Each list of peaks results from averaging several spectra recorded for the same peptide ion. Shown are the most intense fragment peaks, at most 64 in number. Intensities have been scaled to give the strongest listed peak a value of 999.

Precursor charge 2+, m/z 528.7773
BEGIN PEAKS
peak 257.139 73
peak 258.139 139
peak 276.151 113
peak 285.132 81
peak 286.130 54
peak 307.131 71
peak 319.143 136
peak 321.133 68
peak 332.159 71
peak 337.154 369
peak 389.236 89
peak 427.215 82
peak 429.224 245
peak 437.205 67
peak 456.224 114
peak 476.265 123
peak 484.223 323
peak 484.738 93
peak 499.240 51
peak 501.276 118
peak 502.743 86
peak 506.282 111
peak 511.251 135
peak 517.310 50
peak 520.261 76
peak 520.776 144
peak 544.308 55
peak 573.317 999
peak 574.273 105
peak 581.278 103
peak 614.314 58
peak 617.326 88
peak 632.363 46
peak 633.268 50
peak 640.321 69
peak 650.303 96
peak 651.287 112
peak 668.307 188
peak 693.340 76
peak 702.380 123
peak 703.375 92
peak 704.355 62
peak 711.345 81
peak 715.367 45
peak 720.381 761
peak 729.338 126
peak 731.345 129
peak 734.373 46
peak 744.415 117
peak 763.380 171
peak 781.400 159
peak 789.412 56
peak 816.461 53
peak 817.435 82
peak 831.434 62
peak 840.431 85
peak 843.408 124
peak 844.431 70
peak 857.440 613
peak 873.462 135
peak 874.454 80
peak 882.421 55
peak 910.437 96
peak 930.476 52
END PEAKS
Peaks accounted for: 276.151 -> y2 +EK; 389.236 -> y3 +I; 476.265 -> y4 +S; 573.317 -> y5 +P; 720.381 -> y6 +F; 857.440 -> y7 +H; 429.224 -> y7^2+; 337.154 -> b3 +AQH; 484.223 -> b4 +F; 581.278 -> b5 +P; 668.307 -> b6 +S; 781.400 -> b7 +I; 910.437 -> b8 +E; 258.139 -> y2-18; 702.380 -> y6-18; 484.738 -> y8-17^2+; 319.143 -> b3-18; 650.303 -> b6-18; 651.287 -> b6-17; 763.380 -> b7-18; 456.224 -> a4; 640.321 -> a6; 520.261 -> precursor-17^2+; 257.139 -> int. HF-28; 285.132 -> int. HF; 332.159 -> int. FPS; 427.215 -> int. PSIE; 703.375 -> y6-18 13C
Peptide: AQHFPSIEK
Estimated confidence: 0.99
Molecular formula: C48H73N13O14
Matched intensity: 66%
Bond coverage: 7 of 8
Order taken from the database: A1-Q2

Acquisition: The sample material stems from Zea mays. The spectra were recorded with CID fragmentation.